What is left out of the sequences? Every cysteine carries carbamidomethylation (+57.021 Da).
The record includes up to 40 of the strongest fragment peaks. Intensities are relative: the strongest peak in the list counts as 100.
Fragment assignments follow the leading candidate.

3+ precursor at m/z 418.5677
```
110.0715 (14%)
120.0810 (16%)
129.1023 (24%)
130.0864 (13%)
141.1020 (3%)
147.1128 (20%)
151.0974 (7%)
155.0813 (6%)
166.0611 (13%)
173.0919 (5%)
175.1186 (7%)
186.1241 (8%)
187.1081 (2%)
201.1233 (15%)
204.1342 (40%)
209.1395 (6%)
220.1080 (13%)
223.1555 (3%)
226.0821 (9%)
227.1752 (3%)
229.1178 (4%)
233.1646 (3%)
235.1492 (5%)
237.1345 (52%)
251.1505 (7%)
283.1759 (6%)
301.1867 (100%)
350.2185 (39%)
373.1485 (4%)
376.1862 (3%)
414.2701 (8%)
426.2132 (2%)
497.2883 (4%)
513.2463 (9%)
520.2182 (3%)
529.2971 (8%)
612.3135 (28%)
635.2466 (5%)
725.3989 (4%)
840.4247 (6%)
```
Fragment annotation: immonium H 110.0715; immonium F 120.0810; y1-H2O 129.1023; y1-NH3 130.0864; y1 147.1128; y3^2+ 151.0974; PG internal 155.0813; y2-H2O 186.1241; y2-NH3 187.1081; DI-CO internal 201.1233; y2 204.1342; a2 209.1395; HL-CO internal 223.1555; DI internal 229.1178; b2 237.1345; HL internal 251.1505; y3-H2O 283.1759; y3 301.1867; b3 350.2185; LFD internal 376.1862; y4 414.2701; b4 497.2883; HLFD internal 513.2463; y5 529.2971; b5 612.3135; b6 725.3989; b7 840.4247
Possible peptides: {"VHLFDIDIPGK": "99%"}
Molecular formula: C59H92N14O16; Calculated mass: 1252.6816 Da; Precursor error: -0.2 ppm; Cleavages seen: 9 of 10; Protein match: omega-amidase (LOC118274306, A0A9R0DC94); Protein positions: 149-159; Neutral mass: 1252.681 Da; Residues whose order the peaks leave open: V1-H2

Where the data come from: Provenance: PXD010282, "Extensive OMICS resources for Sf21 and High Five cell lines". Species in the dataset: Spodoptera frugiperda and Trichoplusia ni. Sample conditions: strain: Sf21; material: cells; extract: tryptic peptides, high pH reversed-phase prefractionated; method: MaxQuant Andromeda peak list, HCD FTMS. The peptides come from proteins digested with trypsin. Multiply charged fragments may be listed at their singly charged m/z, since the data were charge-deconvoluted.